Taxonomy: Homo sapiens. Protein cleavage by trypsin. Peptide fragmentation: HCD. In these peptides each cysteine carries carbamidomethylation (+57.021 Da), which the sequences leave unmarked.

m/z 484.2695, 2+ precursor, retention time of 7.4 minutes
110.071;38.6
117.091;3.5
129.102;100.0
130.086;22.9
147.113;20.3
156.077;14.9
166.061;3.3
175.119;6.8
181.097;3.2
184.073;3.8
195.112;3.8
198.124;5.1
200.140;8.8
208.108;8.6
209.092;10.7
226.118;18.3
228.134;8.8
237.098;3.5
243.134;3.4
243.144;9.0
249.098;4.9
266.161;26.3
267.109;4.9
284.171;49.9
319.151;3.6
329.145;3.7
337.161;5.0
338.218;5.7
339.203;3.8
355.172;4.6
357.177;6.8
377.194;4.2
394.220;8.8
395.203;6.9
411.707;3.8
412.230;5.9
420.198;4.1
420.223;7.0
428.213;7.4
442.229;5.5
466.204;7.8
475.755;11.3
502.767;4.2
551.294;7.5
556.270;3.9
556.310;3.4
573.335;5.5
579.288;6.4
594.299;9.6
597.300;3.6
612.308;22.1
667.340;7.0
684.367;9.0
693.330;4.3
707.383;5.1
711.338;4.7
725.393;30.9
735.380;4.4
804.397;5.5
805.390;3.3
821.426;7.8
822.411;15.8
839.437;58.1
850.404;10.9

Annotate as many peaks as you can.
110.071 is immonium H, 129.102 is y_1-H2O, 130.086 is y_1-NH3, 147.113 is y_1, 200.140 is NL-CO internal, 226.118 is b_2-NH3, 228.134 is NL internal, 243.134 is LE internal, 243.144 is b_2, 266.161 is y_2-H2O, 284.171 is y_2, 329.145 is EAQ internal, 337.161 is AQH internal, 338.218 is b_3-H2O, 339.203 is b_3-NH3, 357.177 is NLE internal, 394.220 is y_3-H2O, 395.203 is y_3-NH3, 411.707 is y_7-NH3++, 412.230 is y_3, 420.223 is y_7++, 428.213 is NLEA internal, 442.229 is LEAQ internal, 466.204 is EAQH internal, 475.755 is p-NH3++, 556.310 is b_5, 594.299 is y_5-H2O, 612.308 is y_5, 667.340 is b_6-NH3, 684.367 is b_6, 707.383 is y_6-H2O, 725.393 is y_6, 804.397 is b_7-NH3, 821.426 is b_7, 822.411 is y_7-NH3, 839.437 is y_7

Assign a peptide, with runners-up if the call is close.
KNLEAQHK
Estimated probability: 99%

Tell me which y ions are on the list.
y1, y2, y3, y5, y6 and y7.

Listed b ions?
b2, b5, b6 and b7.

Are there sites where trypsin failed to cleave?
The sequence shows 1: after K1.